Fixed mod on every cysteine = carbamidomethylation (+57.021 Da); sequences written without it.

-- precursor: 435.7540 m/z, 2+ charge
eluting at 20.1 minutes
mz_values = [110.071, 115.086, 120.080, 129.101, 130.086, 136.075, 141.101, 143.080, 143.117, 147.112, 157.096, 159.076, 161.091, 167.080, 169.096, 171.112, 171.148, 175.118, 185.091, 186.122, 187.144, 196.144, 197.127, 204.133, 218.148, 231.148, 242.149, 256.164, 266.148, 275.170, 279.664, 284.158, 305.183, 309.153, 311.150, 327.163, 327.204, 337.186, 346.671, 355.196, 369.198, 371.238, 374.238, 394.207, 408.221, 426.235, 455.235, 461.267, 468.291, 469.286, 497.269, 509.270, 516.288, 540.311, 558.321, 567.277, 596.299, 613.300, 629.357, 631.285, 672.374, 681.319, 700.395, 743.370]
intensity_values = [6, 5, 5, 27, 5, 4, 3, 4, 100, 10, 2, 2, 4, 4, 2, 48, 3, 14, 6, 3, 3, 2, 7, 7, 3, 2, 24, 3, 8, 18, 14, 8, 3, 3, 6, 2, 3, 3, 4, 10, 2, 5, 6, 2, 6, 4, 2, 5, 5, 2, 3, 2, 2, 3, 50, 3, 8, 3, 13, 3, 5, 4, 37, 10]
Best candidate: AVAAPSVAGK [almost certain]
Molecular formula: C38H67N11O12 | Monoisotopic mass: 869.4971 Da | Precursor error: -4.2 ppm | Bonds covered: 8 of 9 | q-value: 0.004 | Cleavage: one end was not made by the enzyme | Order taken from the database: A1-V2
Peak labels:
115.086  AA-CO internal
129.101  y1-H2O
130.086  y1-NH3
141.101  AP-CO internal
143.080  AA internal
143.117  a2
147.112  y1
157.096  PS-CO internal
167.080  PS-H2O internal
169.096  AP internal
171.112  b2
185.091  PS internal
186.122  y2-H2O
204.133  y2
242.149  b3
266.148  PSV-H2O internal
275.170  y3
279.664  y6++
284.158  PSV internal
327.163  AAPS internal
355.196  APSV internal
374.238  y4
461.267  y5
497.269  b6
540.311  y6-H2O
558.321  y6
629.357  y7
700.395  y8

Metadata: The protease here was trypsin. Spectra were acquired by HCD fragmentation; the instrument was Orbitrap Exploris 480.